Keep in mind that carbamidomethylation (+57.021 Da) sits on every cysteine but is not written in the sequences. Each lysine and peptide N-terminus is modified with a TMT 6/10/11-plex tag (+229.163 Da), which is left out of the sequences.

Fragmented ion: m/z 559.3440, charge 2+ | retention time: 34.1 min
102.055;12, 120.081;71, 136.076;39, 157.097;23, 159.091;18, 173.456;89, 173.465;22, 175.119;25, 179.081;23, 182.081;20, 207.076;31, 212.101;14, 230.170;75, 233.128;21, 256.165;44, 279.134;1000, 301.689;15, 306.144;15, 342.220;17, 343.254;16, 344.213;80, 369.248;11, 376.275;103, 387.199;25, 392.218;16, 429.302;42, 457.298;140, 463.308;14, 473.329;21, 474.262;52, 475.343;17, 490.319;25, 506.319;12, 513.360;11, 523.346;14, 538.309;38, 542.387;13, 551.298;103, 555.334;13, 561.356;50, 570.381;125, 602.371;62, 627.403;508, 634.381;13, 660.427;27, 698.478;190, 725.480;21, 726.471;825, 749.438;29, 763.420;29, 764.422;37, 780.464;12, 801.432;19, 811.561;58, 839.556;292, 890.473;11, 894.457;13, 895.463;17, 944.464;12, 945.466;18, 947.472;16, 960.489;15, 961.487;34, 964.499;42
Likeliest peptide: NIIGVIPY
Conf.: 99%
Calculated monoisotopic mass: 1116.6746 Da
Precursor error: -1.0 ppm
Share of listed intensity explained: 72%
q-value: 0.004
Protein: Phosphoribosyl pyrophosphate synthase-associated protein 1 (PRPSAP1, Q14558)
Protein's organism: Homo sapiens
Observed mass: 1116.673 Da
Stretches of unproven order: none
Fragment ions: [(182.081, "y(1)"), (279.134, "y(2)"), (392.218, "y(3)"), (344.213, "b(1)"), (457.298, "b(2)"), (570.381, "b(3)"), (627.403, "b(4)"), (726.471, "b(5)"), (839.556, "b(6)"), (429.302, "a(2)"), (542.387, "a(3)"), (698.478, "a(5)"), (811.561, "a(6)"), (157.097, "internal GV"), (136.076, "immonium Y"), (230.170, "intact tag")]

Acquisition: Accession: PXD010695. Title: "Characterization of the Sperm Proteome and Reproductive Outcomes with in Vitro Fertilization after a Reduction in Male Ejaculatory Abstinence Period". Organism of origin: Homo sapiens. Sample conditions: material: sperm from semen; clinical group: normal. Proteins were cut into peptides with trypsin. Fragment spectra were generated by HCD and measured on Orbitrap Fusion.